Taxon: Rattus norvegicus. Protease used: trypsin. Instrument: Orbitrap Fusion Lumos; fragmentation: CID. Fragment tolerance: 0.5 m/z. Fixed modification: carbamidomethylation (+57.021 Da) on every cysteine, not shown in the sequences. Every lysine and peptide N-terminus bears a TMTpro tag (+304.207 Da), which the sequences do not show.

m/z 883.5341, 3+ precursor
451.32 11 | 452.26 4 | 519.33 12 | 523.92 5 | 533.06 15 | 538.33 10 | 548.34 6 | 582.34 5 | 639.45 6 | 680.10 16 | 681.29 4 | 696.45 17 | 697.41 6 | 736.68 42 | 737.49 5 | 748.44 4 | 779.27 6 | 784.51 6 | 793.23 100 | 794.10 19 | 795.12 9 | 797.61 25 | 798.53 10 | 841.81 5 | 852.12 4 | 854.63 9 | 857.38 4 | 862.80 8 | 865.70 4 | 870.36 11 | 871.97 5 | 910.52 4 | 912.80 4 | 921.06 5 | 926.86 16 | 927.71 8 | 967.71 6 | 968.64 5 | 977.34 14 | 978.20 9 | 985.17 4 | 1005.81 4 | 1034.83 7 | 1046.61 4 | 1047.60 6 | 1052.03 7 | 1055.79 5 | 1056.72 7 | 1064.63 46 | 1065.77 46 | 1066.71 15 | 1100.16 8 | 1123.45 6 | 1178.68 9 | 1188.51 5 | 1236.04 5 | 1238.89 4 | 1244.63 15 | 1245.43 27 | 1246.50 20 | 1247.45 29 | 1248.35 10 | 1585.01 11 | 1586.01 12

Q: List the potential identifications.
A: VDASTRPTILLLPGLTGTSK (prob. 0.99)

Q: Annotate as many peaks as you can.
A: 451.32 y1, 452.26 y1 isotope, 519.33 b2, 533.06 y8++, 538.33 y2, 639.45 y3, 680.10 b10++, 696.45 y4, 697.41 y4 isotope, 736.68 b11++, 793.23 b12++, 797.61 y5, 798.53 y5 isotope, 841.81 b13++, 870.36 b14++, 910.52 y6, 926.86 b15++, 967.71 y7, 977.34 b16++, 1005.81 b17++, 1046.61 y8-H2O, 1064.63 y8, 1065.77 y18++, 1123.45 y19++, 1585.01 b12, 1586.01 b12 isotope

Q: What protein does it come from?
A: Phospholipase ABHD3 (Abhd3, D4A3D4), residues 266 to 285.

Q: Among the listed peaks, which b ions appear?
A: b2, b10, b11, b12, b13, b14, b15, b16 and b17.

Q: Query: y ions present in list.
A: y1, y2, y3, y4, y5, y6, y7, y8, y18 and y19.